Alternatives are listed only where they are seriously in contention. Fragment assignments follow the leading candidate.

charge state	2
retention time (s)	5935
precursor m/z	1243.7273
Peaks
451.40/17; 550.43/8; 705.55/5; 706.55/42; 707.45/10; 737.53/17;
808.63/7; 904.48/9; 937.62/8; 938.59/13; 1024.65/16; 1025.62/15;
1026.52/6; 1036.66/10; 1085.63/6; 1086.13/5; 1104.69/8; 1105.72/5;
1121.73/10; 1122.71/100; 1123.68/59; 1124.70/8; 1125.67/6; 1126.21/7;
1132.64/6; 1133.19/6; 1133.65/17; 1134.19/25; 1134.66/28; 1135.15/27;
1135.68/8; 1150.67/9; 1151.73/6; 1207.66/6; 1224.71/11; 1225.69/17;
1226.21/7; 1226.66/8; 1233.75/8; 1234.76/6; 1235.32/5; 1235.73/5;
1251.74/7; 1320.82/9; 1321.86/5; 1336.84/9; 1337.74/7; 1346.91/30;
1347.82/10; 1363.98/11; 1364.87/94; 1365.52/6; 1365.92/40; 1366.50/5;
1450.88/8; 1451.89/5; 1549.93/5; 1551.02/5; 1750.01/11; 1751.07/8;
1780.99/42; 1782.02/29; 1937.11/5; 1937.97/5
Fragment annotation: 451.40: y1 +K(itraq8); 550.43: y2 +V; 706.55: y4 +GV; 1025.62: y7 +GFD; 1122.71: y8 +P; 1336.84: y10 +TI; 1450.88: y11 +N; 1549.93: y12 +V; 1750.01: y14 +AE; 737.53: b1 +(itraq8)-K(itraq8); 808.63: b2 +A; 937.62: b3 +E; 1036.66: b4 +V; 1150.67: b5 +N; 1251.74: b6 +T; 1364.87: b7 +I; 1780.99: b11; 1937.11: b13 +GV; 1104.69: y8-H2O; 1132.64: b5-H2O; 1133.65: b5-NH3; 1233.75: b6-H2O; 1346.91: b7-H2O; 707.45: y4 iso1; 1026.52: y7 iso1; 1123.68: y8 iso1; 1151.73: b5 iso1; 1337.74: y10 iso1; 1451.89: y11 iso1; 1551.02: y12 iso1; 1751.07: y14 iso1; 1782.02: b11 iso1; 1937.97: b13 iso1
Putative peptide: (itraq8)-K(itraq8)AEVNTIPGFDGVVK(itraq8)
Confidence: secure
Modifications: an iTRAQ 8-plex tag on the N-terminus, an iTRAQ 8-plex tag on K1 and an iTRAQ 8-plex tag on K15
Chemical formula: C92[13C]21H188N27[15N]3O31
Intensity explained: 65%
Bonds covered: 11 of 14
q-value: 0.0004
Protein match: Propionyl-CoA carboxylase alpha chain, mitochondrial (PCCA, P05165)
Location: 186-200
Taxon: Homo sapiens
Residues whose order the peaks leave open: G9-D11, G12-V13

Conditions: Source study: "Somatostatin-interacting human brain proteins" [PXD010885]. In terms of species, the sample is from Homo sapiens. Affinity capture interactome study identifying human brain proteins that bind somatostatin. Biotinylated SST28, SST14 and a truncated control peptide (SST14Δ7–10) were used as baits on streptavidin beads with frontal lobe extracts from three non-dementia brains; eluates were iTRAQ 8-plex labelled and pooled for relative quantitation. Sample conditions: material: brain frontal lobe extract; clinical group: non-dementia postmortem; extract: streptavidin affinity capture eluate with biotinylated somatostatin peptide baits; mixed baits: SST28, SST14, SST14Δ7–10 control. Enzyme: trypsin. Instrument and fragmentation method: Orbitrap Fusion ETD, CID. MS2 resolution: low (0.5 m/z tolerance).